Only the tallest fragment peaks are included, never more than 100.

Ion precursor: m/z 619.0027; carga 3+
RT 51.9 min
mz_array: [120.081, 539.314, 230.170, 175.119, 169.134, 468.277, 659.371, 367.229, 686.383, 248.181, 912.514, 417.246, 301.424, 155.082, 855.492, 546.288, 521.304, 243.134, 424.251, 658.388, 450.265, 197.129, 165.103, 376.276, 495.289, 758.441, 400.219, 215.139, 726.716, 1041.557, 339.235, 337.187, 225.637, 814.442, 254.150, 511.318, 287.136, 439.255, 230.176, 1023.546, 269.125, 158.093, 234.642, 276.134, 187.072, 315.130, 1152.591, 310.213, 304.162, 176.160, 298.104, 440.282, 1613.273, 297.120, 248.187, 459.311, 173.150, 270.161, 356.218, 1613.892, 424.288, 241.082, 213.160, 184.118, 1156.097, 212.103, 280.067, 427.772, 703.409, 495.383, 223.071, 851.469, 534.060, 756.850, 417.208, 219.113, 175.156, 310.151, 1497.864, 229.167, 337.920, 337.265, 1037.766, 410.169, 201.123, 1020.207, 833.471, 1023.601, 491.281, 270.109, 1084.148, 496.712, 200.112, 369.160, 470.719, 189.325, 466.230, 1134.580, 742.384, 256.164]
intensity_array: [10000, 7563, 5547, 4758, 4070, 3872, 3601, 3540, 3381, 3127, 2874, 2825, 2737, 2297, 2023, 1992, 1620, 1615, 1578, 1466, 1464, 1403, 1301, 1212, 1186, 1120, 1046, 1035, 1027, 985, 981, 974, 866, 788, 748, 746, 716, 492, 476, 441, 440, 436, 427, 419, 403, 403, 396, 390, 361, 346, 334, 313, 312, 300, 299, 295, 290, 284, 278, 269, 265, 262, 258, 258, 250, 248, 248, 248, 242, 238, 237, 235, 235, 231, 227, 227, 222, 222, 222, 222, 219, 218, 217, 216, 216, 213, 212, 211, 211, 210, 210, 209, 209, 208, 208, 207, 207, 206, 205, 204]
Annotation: 175.12 [y1+], 304.16 [y2+], 417.25 [y3+], 546.29 [y4+], 659.37 [y5+], 758.44 [y6+], 855.49 [y7+], 912.51 [y8+], 1041.56 [y9+], 367.23 [b1+], 184.12 [b1++], 468.28 [b2+], 234.64 [b2++], 539.31 [b3+], 270.16 [b3++], 686.38 [b4+], 814.44 [b5+], 158.09 [y1-NH3+], 287.14 [y2-NH3+], 400.22 [y3-NH3+], 1023.55 [y9-H2O+], 1152.59 [y10-NH3+], 450.27 [b2-H2O+], 225.64 [b2-H2O++], 521.30 [b3-H2O+], 339.24 [a1+], 440.28 [a2+], 511.32 [a3+], 658.39 [a4+], 155.08 [internal GP], 169.13 [internal PV-CO], 187.07 [internal EG], 197.13 [internal PV], 213.16 [internal VL], 215.14 [internal LE-CO], 219.11 [internal AF], 243.13 [internal LE], 254.15 [internal GPV], 276.13 [internal FQ], 297.12 [internal QEG-H2O], 310.21 [internal PVL], 315.13 [internal QEG], 356.22 [internal LEL], 439.26 [internal PVLE], 120.08 [F immonium], 230.17 [tag ion]
Possible sequences:
1. [+229.1629]-HTAFQEGPVLELER (0.99)
PTMs: a TMT 6/10/11-plex tag on the N-terminus
Formula: C80[13C]4H132N21[15N]O25
Matched intensity: 77%
Cleavages seen: 13 of 13
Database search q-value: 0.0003

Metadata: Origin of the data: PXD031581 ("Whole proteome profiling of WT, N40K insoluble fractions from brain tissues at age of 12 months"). The sample was prepared from Mus musculus. Sample conditions: run type: fraction series; material: hippocampus; time: 12 months of age; extract: RIPA-insoluble fraction (8 M urea, 2% SDS); tmt mix: wild type and N40K transgenic; fraction: 34. The sample was digested using trypsin. Note that the data were acquired on Q Exactive HF with HCD fragmentation.